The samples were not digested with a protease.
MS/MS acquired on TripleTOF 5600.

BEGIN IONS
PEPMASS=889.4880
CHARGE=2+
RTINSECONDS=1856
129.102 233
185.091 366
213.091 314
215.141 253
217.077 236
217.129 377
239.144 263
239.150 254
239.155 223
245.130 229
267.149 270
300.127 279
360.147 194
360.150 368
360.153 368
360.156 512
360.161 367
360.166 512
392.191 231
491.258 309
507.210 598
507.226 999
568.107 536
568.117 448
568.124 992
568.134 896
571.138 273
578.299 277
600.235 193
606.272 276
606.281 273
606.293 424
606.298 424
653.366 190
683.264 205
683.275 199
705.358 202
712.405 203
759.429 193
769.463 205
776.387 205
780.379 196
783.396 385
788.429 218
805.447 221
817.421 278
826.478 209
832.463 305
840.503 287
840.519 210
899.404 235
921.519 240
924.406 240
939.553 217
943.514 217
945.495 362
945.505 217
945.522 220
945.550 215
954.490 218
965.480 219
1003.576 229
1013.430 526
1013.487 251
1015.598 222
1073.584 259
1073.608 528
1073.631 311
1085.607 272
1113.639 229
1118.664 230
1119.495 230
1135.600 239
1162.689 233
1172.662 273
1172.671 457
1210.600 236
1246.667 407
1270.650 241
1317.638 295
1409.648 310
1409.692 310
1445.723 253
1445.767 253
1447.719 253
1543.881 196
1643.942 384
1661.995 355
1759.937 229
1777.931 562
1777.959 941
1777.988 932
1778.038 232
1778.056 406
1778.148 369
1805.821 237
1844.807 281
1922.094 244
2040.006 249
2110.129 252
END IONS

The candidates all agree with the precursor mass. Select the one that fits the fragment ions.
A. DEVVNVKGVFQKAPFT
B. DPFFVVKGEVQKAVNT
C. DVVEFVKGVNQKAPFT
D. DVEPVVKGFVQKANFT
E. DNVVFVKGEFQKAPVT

B. b and y ions matched to peaks: 0 for A, 11 for B, 2 for C, 1 for D and 1 for E.

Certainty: 99%
Peak assignments:
* 507.23 = b4
* 1777.96 = precursor
* 360.16 = b3
* 606.29 = b5
* 1246.67 = b11
* 185.09 = a2
* 945.50 = y9
* 213.09 = b2
* 578.30 = a5
* 1172.66 = y11
* 1073.58 = y10
* 1445.77 = b13
* 217.08 = y2-17
* 705.36 = b6
* 759.43 = y7